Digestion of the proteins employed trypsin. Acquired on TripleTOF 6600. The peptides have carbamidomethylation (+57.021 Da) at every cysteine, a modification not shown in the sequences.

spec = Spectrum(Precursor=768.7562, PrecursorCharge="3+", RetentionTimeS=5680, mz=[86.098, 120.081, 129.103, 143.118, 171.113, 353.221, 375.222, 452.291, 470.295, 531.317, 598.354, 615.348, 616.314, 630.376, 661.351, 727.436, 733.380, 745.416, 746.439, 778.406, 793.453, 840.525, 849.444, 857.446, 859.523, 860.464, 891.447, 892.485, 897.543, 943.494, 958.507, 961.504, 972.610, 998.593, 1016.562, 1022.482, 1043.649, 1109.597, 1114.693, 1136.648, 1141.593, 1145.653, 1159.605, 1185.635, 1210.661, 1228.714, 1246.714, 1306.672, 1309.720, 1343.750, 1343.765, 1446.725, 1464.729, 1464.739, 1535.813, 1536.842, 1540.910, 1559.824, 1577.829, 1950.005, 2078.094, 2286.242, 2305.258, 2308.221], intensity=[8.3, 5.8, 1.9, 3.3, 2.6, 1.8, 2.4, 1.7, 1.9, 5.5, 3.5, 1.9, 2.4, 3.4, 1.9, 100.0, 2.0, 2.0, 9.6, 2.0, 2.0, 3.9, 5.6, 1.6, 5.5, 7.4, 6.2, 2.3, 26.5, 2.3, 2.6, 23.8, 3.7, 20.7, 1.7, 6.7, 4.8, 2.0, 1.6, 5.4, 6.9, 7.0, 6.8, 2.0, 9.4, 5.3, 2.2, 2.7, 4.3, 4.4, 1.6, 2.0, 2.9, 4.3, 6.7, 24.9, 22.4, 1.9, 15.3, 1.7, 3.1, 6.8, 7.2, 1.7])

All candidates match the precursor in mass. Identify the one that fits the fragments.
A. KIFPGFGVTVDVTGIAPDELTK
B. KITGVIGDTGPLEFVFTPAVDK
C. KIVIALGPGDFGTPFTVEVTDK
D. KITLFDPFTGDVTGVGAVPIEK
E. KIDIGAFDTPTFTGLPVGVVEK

E fits best.

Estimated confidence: 0.99
Peak identities: imm. L/I = 86.098; imm. F = 120.081; y1-H2O = 129.103; int IG-CO = 143.118; int IG = 171.113; int PVGV = 353.221; y3 = 375.222; b4-H2O = 452.291; b4 = 470.295; y5 = 531.317; b6 = 598.354; y12-NH3^2 = 615.348; y6 = 630.376; y7 = 727.436; b7 = 745.416; y8 = 840.525; b8 = 860.464; y9 = 897.543; b9-H2O = 943.494; b9 = 961.504; y10 = 998.593; b11-H2O = 1141.593; y11 = 1145.653; b11 = 1159.605; y12-H2O = 1228.714; y12 = 1246.714; b12 = 1306.672; y13 = 1343.750; b14-H2O = 1446.725; b14 = 1464.739; y15 = 1559.824; b15 = 1577.829
Probably mixed in: NLVTFLAYSANPVK, 2+, precursor 768.92. Ions: y7 = 778.406; y8 = 849.444; y10 = 1109.597; y12 = 1309.720